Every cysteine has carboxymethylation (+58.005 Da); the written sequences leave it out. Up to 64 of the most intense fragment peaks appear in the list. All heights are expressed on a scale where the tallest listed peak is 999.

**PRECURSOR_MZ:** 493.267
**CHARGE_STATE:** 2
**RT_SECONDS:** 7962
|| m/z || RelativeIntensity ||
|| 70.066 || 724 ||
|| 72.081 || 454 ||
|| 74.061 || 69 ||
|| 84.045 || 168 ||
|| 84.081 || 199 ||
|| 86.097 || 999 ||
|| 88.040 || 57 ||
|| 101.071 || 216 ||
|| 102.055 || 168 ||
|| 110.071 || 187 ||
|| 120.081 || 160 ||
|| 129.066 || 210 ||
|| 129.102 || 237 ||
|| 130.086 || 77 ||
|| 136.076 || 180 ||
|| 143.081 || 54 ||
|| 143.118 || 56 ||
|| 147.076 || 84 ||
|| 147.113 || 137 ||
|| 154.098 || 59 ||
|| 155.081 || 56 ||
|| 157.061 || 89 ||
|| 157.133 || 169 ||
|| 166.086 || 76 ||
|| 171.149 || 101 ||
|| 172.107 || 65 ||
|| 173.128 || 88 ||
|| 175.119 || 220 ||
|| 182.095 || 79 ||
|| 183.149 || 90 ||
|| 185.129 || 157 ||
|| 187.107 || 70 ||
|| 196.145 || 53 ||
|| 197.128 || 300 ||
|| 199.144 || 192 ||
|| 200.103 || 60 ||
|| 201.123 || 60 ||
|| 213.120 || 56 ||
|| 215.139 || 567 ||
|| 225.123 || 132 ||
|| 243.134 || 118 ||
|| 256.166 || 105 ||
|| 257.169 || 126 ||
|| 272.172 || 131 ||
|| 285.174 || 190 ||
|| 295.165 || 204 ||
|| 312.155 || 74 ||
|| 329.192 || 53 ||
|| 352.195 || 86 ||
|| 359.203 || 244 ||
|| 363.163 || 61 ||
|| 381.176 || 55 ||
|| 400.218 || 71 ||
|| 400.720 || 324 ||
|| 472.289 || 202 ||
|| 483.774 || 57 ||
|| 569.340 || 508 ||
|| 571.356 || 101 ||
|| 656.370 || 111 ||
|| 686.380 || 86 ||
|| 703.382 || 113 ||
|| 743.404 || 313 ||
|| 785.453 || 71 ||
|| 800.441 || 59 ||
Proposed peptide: ELSSPISPR
Estimated probability: 90%
Close rivals: none
Chemical formula: C42H72N12O15; Monoisotopic mass: 984.5240 Da; Matched intensity: 47%; Backbone bonds with an ion: 7 of 8; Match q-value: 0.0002; Source protein: Microtubule associated protein 1A (MAP1A, F7HYN0); Protein positions: 2256-2264; Neutral mass: 984.519 Da
Matched peaks:
70.066  Imm-P
84.045  Imm-E-H2O
86.097  Imm-L/I
102.055  a1
173.128  int LS-CO
175.119  y1
201.123  int LS
215.139  a2
225.123  b2-H2O
243.134  b2
272.172  y2
285.174  y5++
312.155  b3-H2O
359.203  y3
472.289  y4
569.340  y5
656.370  y6
743.404  y7

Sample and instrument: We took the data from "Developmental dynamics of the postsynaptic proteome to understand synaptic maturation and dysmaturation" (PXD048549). Organisms in this study: Callithrix jacchus and Mus musculus. Sample details: health: normal; time: adult; extract: postsynaptic density fraction. Proteins were digested with trypsin. These are HCD spectra acquired on Q Exactive HF-X.